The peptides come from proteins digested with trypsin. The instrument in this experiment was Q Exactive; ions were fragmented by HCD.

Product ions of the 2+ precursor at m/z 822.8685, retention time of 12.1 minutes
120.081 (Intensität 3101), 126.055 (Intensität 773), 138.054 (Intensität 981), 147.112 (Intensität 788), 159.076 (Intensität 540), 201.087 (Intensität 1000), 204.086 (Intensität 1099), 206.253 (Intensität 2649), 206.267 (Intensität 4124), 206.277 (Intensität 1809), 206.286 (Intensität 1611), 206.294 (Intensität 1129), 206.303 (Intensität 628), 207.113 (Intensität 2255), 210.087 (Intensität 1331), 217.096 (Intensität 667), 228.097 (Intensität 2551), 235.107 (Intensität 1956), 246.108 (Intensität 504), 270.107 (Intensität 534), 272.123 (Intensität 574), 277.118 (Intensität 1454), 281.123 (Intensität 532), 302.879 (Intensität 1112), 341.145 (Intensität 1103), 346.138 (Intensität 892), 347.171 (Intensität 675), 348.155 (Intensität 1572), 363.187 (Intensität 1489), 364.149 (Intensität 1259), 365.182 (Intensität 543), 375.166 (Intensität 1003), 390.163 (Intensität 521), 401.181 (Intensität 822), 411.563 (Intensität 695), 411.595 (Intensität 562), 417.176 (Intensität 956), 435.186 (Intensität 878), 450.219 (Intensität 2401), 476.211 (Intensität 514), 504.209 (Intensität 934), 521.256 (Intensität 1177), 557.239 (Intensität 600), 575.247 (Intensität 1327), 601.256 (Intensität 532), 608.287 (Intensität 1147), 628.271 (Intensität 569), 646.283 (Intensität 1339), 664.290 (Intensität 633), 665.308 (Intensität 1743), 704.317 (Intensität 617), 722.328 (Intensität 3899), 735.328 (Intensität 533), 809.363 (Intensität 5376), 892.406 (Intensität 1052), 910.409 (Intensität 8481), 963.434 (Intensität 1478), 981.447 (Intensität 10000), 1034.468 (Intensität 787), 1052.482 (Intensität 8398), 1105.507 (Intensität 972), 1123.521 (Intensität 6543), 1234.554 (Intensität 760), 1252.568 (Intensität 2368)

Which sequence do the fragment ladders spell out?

Since the precursor at m/z 822.8685 has charge 2+, its neutral mass is 1643.722 Da.

Beginning at water plus a proton (19.018), read the y ions from the C-terminus:
y1 147.112: +128.094 = K
y3 363.187: +216.075 = a gap, perhaps D + T, or E + S
y4 450.219: +87.032 = S
y5 521.256: +71.037 = A
y6 608.287: +87.031 = S
y7 665.308: +57.021 = G
y8 722.328: +57.020 = G
y9 809.363: +87.035 = S
y10 910.409: +101.046 = T
y11 981.447: +71.038 = A
y12 1052.482: +71.035 = A
y13 1123.521: +71.039 = A
y14 1252.568: +129.047 = E
Taking the last y ion from MH+ leaves 392.16 = an unassigned stretch

b ladder, read from the N-terminal end, beginning with a proton (1.007):
b2 159.076: +158.069 = a gap, perhaps A + S, or G + T
b3 246.108: +87.032 = S
b? 664.290: +418.182 = an unassigned stretch
b? 735.328: +71.038 = A

b 246.108 plus y 1252.568 differs from the neutral mass plus two protons by 147.06 = F

Sequence with mass gaps: [158.069]SFEAAATSGGSAS[216.075]K.

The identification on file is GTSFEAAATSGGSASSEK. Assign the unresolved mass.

158.069 = GT (calculated 158.069)
216.075 = SE (calculated 216.075)
Its calculated mass is 1643.727 Da, and the precursor gives 1643.722.

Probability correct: 0.99
Assigned peaks: 147.112 (y_1); 363.187 (y_3); 450.219 (y_4); 521.256 (y_5); 608.287 (y_6); 665.308 (y_7); 722.328 (y_8); 809.363 (y_9); 910.409 (y_10); 981.447 (y_11); 1052.482 (y_12); 1123.521 (y_13); 1252.568 (y_14); 159.076 (b_2); 246.108 (b_3); 664.290 (b_7); 735.328 (b_8); 704.317 (y_8-H2O); 892.406 (y_10-H2O); 963.434 (y_11-H2O); 1034.468 (y_12-H2O); 1105.507 (y_13-H2O); 1234.554 (y_14-H2O); 228.097 (b_3-H2O); 375.166 (b_4-H2O); 504.209 (b_5-H2O); 575.247 (b_6-H2O); 646.283 (b_7-H2O); 201.087 (internal-EA); 207.113 (internal-SF-CO); 217.096 (internal-SF-H2O); 235.107 (internal-SF); 272.123 (internal-EAA); 277.118 (internal-FE); 346.138 (internal-SFE-H2O); 348.155 (internal-FEA); 364.149 (internal-SFE); 435.186 (internal-SFEA); 120.081 (immonium F)